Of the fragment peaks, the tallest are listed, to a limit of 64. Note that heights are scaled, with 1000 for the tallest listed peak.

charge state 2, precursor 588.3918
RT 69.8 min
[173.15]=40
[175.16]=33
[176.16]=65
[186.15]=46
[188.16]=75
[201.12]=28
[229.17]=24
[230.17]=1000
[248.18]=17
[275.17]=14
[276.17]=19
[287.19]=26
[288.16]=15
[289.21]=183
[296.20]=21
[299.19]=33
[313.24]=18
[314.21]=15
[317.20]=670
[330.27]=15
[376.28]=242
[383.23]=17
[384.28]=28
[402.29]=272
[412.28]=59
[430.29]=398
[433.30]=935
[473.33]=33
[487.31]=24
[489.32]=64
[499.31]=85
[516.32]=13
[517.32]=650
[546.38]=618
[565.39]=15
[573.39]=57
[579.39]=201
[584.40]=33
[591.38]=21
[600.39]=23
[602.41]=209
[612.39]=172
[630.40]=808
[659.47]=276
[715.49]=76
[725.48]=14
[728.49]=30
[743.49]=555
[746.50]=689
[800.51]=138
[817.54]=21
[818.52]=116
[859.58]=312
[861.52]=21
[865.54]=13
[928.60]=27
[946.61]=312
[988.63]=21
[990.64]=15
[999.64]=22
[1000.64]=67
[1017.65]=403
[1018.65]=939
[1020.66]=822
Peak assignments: 376.28 [y1 +K(tmt)], 433.30 [y2 +G], 546.38 [y3 +I], 659.47 [y4 +L], 746.50 [y5 +S], 859.58 [y6 +I], 317.20 [b1 +(tmt)-S], 430.29 [b2 +I], 517.32 [b3 +S], 630.40 [b4 +L], 743.49 [b5 +I], 800.51 [b6 +G], 728.49 [y5-H2O], 412.28 [b2-H2O], 499.31 [b3-H2O], 612.39 [b4-H2O], 725.48 [b5-H2O], 289.21 [a1], 402.29 [a2], 489.32 [a3], 602.41 [a4], 715.49 [a5], 579.39 [precursor-H2O 2+], 201.12 [IS internal], 296.20 [ISL-H2O internal], 314.21 [ISL internal], 230.17 [intact tag]
Likeliest peptide: (tmt)-SISLIGK(tmt) (confidence 0.99)
Mods: a TMT 6/10/11-plex tag on the N-terminus and a TMT 6/10/11-plex tag on K7
Elemental formula: C48[13C]8H100N10[15N]2O14
Precursor mass error: -0.0 ppm
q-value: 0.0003
Protein's organism: Drosophila melanogaster

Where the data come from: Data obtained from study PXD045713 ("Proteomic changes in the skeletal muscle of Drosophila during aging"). This one is from Drosophila melanogaster. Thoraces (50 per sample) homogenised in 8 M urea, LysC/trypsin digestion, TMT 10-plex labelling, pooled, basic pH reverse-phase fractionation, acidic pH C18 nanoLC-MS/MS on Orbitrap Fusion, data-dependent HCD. Recorded for this sample: run type: fraction series; strain: w1118; material: thorax (skeletal muscle), male; mixed conditions: age 1 week and 8 weeks; fraction: 12. Digestion enzyme: trypsin. Run on Orbitrap Fusion, fragmented with HCD.